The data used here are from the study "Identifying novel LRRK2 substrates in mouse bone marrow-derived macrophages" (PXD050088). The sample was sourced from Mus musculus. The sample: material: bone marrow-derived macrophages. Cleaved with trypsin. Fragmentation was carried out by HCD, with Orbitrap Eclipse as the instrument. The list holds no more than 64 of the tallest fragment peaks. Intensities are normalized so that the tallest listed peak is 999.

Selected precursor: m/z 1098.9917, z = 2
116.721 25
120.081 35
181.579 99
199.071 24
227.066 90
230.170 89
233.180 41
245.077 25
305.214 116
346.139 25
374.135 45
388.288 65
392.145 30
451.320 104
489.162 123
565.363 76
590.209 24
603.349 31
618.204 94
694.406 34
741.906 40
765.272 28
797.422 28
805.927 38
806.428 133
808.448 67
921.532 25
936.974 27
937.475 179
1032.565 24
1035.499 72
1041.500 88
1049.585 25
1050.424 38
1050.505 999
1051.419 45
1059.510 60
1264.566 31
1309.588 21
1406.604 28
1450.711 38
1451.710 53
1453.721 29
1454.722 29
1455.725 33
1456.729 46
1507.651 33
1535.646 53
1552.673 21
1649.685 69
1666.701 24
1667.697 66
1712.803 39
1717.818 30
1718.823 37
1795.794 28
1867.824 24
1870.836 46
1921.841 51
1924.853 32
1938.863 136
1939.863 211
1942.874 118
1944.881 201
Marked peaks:
451.320: y1 +K[TMTpro]
565.363: y2 +N
694.406: y3 +E
808.448: y4 +N
921.532: y5 +L
1049.585: y6 +Q
603.349: y7++ +R
805.927: y10++ +EFE
936.974: y12++ +FD
1032.565: y6-NH3
227.066: b2-H3PO4
374.135: b3-H3PO4
489.162: b4-H3PO4
618.204: b5-H3PO4
765.272: b6-H3PO4
1050.424: b8-H3PO4
392.145: int. FDE
120.081: imm F
305.214: intact tag
1051.419: b8-H3PO4 isotope
Peptide call: [Acetyl]-S[Phospho]DFDEFERQLNENK[TMTpro] - 0.99
PTMs: acetylation on the N-terminus, phosphorylation on S1 and a TMTpro tag on K14
Molecular formula: C85[13C]7H139N22[15N]2O36P
Monoisotopic mass: 2195.9697 Da
Precursor mass error: -0.4 ppm
Share of listed intensity explained: 24%
Backbone bonds with an ion: 9 of 13
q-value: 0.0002
Precursor neutral mass: 2195.969 Da
Order not shown by the fragments: S1-D2, F3-D4, E5-E7